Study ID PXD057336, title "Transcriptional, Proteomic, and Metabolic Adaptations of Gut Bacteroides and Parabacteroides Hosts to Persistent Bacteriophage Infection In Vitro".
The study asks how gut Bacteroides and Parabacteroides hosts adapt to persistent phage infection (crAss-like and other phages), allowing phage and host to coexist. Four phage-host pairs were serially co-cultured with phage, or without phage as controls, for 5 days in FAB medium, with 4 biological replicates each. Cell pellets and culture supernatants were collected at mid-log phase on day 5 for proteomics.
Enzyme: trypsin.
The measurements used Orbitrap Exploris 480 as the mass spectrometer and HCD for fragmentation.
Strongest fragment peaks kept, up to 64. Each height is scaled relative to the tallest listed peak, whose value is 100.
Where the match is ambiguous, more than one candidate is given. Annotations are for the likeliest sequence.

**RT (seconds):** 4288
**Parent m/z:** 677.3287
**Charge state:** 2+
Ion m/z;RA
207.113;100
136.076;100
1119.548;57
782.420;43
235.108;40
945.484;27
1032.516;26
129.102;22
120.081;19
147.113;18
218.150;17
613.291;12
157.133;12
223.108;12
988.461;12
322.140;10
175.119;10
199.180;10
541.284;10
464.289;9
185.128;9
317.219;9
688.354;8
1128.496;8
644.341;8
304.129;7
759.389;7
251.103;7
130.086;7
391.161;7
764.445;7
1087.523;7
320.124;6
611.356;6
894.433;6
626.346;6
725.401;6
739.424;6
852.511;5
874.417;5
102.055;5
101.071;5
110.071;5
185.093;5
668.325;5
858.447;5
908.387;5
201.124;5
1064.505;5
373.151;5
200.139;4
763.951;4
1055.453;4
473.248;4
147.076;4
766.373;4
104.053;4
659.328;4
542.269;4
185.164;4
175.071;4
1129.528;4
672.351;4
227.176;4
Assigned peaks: 147.11 is y1 +K, 218.15 is y2 +A, 317.22 is y3 +V, 464.29 is y4 +F, 611.36 is y5 +F, 725.40 is y6 +N, 782.42 is y7 +G, 945.48 is y8 +Y, 473.25 is y8++, 1032.52 is y9 +S, 1119.55 is y10 +S, 235.11 is b2 +AY, 322.14 is b3 +S, 129.10 is y1-H2O, 130.09 is y1-NH3, 200.14 is y2-H2O, 201.12 is y2-NH3, 304.13 is b3-H2O, 391.16 is b4-H2O, 207.11 is a2, 668.33 is precursor-H2O++, 147.08 is internal-SS-CO, 175.07 is internal-SS, 223.11 is internal-YS-CO, 251.10 is internal-YS, 120.08 is F immonium, 136.08 is Y immonium
Possible identities: {"AYSSYGNFFVAK": "confident"}
Modifications: none
Formula: C65H88N14O18
Error: +2.0 ppm
Explained intensity: 71%
Bonds covered: 10 of 11
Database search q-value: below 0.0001
Measured neutral mass: 1352.643 Da
Residues whose order the peaks leave open: A1-Y2
Apparently also in the isolation window: LASYADC[Carbamidomethyl]YVNDAFGTAHR (3+), giving 175.12 is y1, 185.13 is b2, 541.28 is y5, 688.35 is y6, 759.39 is y7, 874.42 is y8, 988.46 is y9, 1087.52 is y10